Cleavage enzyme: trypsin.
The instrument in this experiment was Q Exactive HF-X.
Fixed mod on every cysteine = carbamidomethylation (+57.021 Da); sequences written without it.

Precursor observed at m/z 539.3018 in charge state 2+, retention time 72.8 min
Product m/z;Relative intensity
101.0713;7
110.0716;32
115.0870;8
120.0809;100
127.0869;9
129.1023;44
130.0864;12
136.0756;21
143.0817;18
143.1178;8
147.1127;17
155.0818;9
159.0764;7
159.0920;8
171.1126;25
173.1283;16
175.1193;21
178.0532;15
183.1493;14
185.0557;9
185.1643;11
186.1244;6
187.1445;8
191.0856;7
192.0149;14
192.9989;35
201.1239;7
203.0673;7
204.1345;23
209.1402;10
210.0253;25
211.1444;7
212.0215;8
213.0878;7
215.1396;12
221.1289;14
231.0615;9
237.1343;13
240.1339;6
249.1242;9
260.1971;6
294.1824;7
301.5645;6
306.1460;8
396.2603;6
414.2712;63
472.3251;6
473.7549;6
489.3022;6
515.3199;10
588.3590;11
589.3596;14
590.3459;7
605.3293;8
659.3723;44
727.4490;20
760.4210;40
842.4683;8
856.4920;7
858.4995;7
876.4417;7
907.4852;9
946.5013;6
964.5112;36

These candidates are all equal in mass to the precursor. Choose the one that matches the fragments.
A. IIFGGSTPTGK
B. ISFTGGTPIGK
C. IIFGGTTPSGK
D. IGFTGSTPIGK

It is D, IGFTGSTPIGK.

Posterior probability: 99%
Explained peaks: 147.1127 -> y(1); 204.1345 -> y(2); 414.2712 -> y(4); 515.3199 -> y(5); 659.3723 -> y(7); 760.4210 -> y(8); 907.4852 -> y(9); 964.5112 -> y(10); 171.1126 -> b(2); 129.1023 -> y(1)-H2O; 130.0864 -> y(1)-NH3; 186.1244 -> y(2)-H2O; 396.2603 -> y(4)-H2O; 946.5013 -> y(10)-H2O; 473.7549 -> y(10)-H2O++; 143.1178 -> a(2); 159.0764 -> internal-TG; 183.1493 -> internal-PI-CO; 211.1444 -> internal-PI; 221.1289 -> internal-FT-CO; 249.1242 -> internal-FT; 306.1460 -> internal-GFT; 120.0809 -> imm. F